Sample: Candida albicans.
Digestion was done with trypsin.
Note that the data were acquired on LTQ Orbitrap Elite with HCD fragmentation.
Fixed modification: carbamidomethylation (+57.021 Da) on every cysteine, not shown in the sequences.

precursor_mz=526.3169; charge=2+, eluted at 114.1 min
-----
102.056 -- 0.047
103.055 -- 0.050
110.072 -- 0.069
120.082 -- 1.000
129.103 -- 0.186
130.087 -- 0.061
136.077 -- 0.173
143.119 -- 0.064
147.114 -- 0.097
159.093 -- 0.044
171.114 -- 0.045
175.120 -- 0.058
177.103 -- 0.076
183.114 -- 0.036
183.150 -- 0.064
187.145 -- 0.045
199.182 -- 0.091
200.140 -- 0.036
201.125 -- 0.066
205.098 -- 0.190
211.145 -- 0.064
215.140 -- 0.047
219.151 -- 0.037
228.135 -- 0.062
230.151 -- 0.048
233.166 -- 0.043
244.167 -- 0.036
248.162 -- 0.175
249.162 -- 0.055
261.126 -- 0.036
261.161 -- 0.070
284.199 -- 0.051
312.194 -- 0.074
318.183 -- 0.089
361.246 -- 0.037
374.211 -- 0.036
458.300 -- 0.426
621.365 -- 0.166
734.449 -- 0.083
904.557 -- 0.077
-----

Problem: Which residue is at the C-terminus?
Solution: The residue is lysine (K).

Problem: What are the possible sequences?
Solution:
- FGLLYPLTK [99%]

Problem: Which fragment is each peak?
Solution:
Imm-F: 120.082
y1-H2O: 129.103
y1-NH3: 130.087
Imm-Y: 136.077
internal-GL-CO: 143.119
y1: 147.114
internal-GL: 171.114
a2: 177.103
internal-PL-CO: 183.150
internal-LT-CO: 187.145
b2: 205.098
internal-PL: 211.145
internal-LT: 215.140
y2-H2O: 230.151
y2: 248.162
internal-YP: 261.126
internal-GLL: 284.199
internal-PLT: 312.194
b3: 318.183
y3: 361.246
internal-LYP: 374.211
y4: 458.300
y5: 621.365
y6: 734.449
y8: 904.557

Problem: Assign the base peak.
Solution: The annotation at m/z 120.082 is Imm-F, which stands for the immonium ion of phenylalanine.

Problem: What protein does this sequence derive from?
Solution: SAM complex subunit (SAM50, A0A1D8PKC1), residues 359 to 367.

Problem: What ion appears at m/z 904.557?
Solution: That peak, m/z 904.557, is y8: the last 8 residues (GLLYPLTK), charge 1+.